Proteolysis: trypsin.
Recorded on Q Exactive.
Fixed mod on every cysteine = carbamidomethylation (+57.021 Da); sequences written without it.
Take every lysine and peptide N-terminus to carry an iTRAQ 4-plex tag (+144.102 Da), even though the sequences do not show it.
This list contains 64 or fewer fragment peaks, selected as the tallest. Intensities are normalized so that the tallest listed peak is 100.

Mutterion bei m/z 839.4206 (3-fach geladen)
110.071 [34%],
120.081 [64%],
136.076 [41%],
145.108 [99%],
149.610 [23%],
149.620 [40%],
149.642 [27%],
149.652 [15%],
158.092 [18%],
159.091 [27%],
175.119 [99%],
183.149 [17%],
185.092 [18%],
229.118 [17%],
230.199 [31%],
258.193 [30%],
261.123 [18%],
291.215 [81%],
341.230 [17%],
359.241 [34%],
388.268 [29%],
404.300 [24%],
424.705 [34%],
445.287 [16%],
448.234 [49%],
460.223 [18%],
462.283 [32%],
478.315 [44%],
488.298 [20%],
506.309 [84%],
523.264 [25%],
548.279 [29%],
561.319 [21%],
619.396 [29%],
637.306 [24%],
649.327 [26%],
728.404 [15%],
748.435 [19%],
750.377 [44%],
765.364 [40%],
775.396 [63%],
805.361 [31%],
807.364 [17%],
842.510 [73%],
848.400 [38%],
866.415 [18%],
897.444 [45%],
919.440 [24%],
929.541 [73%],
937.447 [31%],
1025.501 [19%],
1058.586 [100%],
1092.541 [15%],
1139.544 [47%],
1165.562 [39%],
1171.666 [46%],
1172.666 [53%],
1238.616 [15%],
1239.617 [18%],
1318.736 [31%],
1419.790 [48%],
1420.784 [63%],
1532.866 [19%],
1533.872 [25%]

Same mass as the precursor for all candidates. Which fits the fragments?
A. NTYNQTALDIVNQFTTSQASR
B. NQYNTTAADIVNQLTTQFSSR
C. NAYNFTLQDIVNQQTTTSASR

Answer: A

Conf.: confident
Matched peaks: 120.081 = F immonium, 136.076 = Y immonium, 145.108 = intact tag, 158.092 = y1-NH3, 175.119 = y1, 523.264 = b3, 548.279 = y5, 637.306 = b4, 649.327 = y6, 750.377 = y7, 765.364 = b5, 848.400 = b6-H2O, 866.415 = b6, 897.444 = y8, 919.440 = b7-H2O, 937.447 = b7, 1025.501 = y9, 1139.544 = y10, 1165.562 = b9, 1238.616 = y11, 1239.617 = y11 13C